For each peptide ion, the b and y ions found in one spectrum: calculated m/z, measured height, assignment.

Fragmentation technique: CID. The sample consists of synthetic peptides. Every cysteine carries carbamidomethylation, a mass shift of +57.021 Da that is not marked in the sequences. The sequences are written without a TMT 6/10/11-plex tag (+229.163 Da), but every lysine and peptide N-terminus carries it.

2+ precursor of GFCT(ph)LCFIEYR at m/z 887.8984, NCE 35
-----
287.192 : 40 (b1)
338.182 : 450 (y2)
434.260 : 90 (b2)
467.225 : 110 (y3)
580.309 : 90 (y4)
591.257 : 10 (y8 2+)
594.291 : 120 (b3)
671.272 : 10 (y9 2+)
727.377 : 230 (y5)
744.806 : 40 (y10 2+)
775.305 : 90 (b4)
1000.492 : 1000 (y7)
1048.419 : 100 (b6)
1181.506 : 20 (y8)
1195.488 : 80 (b7)
1308.572 : 130 (b8)
1341.537 : 20 (y9)
1437.615 : 230 (b9)
1488.605 : 20 (y10)
1600.678 : 60 (b10)
-----

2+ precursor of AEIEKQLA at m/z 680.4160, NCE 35
-----
301.207 : 90 (b1)
344.731 : 20 (y4 2+)
430.250 : 240 (b2)
465.795 : 10 (y6 2+)
515.321 : 200 (b5 2+)
530.316 : 30 (y7 2+)
543.334 : 100 (b3)
579.350 : 1000 (b6 2+)
635.892 : 950 (b7 2+)
672.377 : 460 (b4)
688.456 : 150 (y4)
817.498 : 130 (y5)
930.582 : 190 (y6)
1029.635 : 20 (b5)
1059.625 : 110 (y7)
-----

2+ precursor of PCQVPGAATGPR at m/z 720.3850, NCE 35
-----
272.172 : 40 (y2)
286.661 : 10 (y6 2+)
327.223 : 10 (b1)
329.193 : 50 (y3)
413.233 : 100 (y9 2+)
430.241 : 50 (y4)
477.262 : 10 (y10 2+)
487.254 : 130 (b2)
501.278 : 70 (y5)
557.277 : 20 (y11 2+)
572.315 : 50 (y6)
615.312 : 1000 (b3)
629.337 : 100 (y7)
714.381 : 130 (b4)
726.389 : 620 (y8)
811.433 : 20 (b5)
825.458 : 330 (y9)
868.455 : 70 (b6)
939.492 : 200 (b7)
953.516 : 170 (y10)
1010.529 : 250 (b8)
1111.577 : 210 (b9)
1113.547 : 160 (y11)
1168.598 : 130 (b10)
1265.651 : 110 (b11)
-----